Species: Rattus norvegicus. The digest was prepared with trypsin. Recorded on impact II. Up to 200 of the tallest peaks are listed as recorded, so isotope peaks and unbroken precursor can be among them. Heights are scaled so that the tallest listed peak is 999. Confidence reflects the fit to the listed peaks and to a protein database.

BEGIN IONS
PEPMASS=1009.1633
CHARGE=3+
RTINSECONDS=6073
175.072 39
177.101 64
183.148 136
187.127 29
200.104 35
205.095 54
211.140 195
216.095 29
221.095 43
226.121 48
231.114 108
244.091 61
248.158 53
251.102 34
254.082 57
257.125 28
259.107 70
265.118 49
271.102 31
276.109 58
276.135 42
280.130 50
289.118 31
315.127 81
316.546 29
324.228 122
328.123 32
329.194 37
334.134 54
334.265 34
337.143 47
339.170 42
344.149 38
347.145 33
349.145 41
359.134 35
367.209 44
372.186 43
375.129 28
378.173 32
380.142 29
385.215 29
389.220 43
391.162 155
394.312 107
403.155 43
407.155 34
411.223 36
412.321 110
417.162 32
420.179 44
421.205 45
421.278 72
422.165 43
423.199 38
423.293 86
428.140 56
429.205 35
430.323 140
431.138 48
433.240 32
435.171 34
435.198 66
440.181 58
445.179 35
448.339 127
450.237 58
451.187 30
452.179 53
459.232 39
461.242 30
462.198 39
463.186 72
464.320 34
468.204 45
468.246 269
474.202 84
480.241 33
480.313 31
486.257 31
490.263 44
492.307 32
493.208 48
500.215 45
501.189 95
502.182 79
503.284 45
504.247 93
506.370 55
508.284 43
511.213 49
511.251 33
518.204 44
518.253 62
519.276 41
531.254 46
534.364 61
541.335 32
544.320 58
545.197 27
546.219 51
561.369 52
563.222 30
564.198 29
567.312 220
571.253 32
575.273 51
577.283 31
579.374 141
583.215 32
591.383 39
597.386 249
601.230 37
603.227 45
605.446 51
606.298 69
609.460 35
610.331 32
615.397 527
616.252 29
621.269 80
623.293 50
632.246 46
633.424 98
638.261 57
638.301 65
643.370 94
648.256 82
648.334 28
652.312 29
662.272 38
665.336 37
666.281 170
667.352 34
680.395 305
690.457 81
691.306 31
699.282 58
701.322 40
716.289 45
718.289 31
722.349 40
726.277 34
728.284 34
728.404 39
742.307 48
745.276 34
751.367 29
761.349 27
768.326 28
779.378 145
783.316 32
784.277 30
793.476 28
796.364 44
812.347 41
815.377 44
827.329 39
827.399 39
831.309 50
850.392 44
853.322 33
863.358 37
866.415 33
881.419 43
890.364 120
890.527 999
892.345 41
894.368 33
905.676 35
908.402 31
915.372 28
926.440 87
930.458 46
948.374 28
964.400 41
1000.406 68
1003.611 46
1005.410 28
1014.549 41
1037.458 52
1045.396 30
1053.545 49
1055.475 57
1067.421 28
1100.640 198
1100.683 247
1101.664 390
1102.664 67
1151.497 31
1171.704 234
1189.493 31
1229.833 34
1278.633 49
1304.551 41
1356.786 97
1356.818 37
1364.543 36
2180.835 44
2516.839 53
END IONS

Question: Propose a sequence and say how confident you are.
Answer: GFADQFLFEYSSNYGQAPLPLLVGYTK
Confidence: very high

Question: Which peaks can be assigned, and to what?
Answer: 248.158 y2, 411.223 y3, 468.246 y4, 567.312 y5, 680.395 y6, 793.476 y7, 890.527 y8, 1003.611 y9, 1100.683 y10, 1171.704 y11, 1356.786 y13, 205.095 b2, 276.135 b3, 391.162 b4, 666.281 b6, 779.378 b7, 926.440 b8, 1055.475 b9, 450.237 y4-H2O, 502.182 b5-NH3, 761.349 b7-H2O, 1037.458 b9-H2O, 177.101 a2, 257.125 internal GQA, 315.127 internal ADQ, 324.228 internal LPL, 380.142 internal EYS, 389.220 internal QFL, 421.205 internal VGYT, 421.278 internal PLPL, 422.165 internal SNYG, 423.293 internal PLLV, 433.240 internal LVGY, 440.181 internal FEY, 452.179 internal YSSN, 462.198 internal FADQ, 480.313 internal PLLVG, 504.247 internal DQFL, 534.364 internal PLPLL

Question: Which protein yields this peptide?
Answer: Vitamin D-binding protein (Gc, P04276), residues 154 to 180.

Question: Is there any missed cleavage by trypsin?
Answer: No, none.

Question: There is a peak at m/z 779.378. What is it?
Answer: m/z 779.378 is assigned as b7, that is, the first 7 residues (GFADQFL), charge 1+.

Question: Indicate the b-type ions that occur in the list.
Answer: b2, b3, b4, b6, b7, b8 and b9.